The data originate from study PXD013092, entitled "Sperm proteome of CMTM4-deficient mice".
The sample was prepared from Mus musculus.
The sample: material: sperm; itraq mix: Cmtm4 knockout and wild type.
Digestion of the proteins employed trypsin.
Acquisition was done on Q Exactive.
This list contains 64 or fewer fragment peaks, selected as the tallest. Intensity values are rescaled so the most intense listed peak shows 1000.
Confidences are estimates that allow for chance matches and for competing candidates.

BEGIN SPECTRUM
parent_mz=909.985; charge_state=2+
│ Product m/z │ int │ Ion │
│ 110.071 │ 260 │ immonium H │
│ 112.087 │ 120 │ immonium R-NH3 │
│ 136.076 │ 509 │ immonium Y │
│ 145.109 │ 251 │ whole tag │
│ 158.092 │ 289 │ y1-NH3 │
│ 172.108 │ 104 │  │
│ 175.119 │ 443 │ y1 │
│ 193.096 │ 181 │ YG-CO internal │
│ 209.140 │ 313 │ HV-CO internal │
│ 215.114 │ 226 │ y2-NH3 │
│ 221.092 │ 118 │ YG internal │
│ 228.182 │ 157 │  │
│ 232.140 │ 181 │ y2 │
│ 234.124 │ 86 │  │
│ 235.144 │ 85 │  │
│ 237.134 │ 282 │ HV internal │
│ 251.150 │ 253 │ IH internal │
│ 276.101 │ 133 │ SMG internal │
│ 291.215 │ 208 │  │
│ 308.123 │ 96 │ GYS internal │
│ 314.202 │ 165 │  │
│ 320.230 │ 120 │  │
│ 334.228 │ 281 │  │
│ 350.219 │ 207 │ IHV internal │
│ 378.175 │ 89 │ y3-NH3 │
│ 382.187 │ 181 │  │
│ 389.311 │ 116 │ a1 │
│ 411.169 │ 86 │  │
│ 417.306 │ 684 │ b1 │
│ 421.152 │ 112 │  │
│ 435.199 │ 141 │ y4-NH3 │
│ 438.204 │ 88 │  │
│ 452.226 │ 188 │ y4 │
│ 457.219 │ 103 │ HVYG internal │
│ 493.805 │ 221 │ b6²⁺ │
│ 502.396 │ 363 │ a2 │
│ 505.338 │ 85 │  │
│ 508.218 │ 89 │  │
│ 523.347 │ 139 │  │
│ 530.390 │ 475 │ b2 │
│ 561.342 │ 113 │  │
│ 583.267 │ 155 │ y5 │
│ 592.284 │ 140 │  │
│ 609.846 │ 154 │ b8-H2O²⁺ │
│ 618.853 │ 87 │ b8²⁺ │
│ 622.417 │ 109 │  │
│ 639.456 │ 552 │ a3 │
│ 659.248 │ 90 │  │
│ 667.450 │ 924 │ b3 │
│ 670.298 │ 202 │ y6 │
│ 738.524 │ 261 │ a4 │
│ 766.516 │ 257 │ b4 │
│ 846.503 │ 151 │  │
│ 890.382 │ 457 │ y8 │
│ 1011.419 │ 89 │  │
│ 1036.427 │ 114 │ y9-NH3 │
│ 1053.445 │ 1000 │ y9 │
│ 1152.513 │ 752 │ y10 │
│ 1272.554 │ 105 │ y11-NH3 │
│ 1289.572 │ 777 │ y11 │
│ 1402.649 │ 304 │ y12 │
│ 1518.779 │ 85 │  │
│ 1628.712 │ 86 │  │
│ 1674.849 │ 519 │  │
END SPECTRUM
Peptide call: (itraq4)-K(itraq4)IHVYGYSMGYGR
Estimated confidence: confident
Alternative assignments: none
Modified residues: an iTRAQ 4-plex tag on the N-terminus and an iTRAQ 4-plex tag on K1
Protein: 14 kDa phosphohistidine phosphatase (Phpt1, Q9DAK9)
Location: 86-98
Residues the ladder does not order: G10-Y11